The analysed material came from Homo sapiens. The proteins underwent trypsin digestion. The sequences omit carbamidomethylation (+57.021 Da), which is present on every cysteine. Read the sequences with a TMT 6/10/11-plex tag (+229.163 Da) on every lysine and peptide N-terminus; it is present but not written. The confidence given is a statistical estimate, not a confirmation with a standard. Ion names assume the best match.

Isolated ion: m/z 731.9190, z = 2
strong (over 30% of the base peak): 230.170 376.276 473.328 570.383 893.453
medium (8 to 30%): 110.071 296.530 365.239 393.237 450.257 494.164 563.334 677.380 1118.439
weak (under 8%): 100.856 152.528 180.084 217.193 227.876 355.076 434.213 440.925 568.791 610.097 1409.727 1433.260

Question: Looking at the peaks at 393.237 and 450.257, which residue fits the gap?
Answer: The gap comes to 57.020. The residue that fits is glycine (G), residue mass 57.021.

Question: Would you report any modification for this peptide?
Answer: Modifications to report: none.

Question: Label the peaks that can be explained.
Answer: 376.276: y1 +K | 473.328: y2 +P | 570.383: y3 +P | 393.237: b1 +Y | 450.257: b2 +G | 563.334: b3 +I | 677.380: b4 +N | 893.453: b6 +TD | 365.239: a1 | 230.170: intact tag

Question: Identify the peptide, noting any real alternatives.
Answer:
1. YGINTDPPK (0.99)

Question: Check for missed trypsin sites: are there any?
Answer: No site was missed.

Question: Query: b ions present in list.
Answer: b1, b2, b3, b4 and b6.

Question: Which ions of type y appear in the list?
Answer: y1, y2 and y3.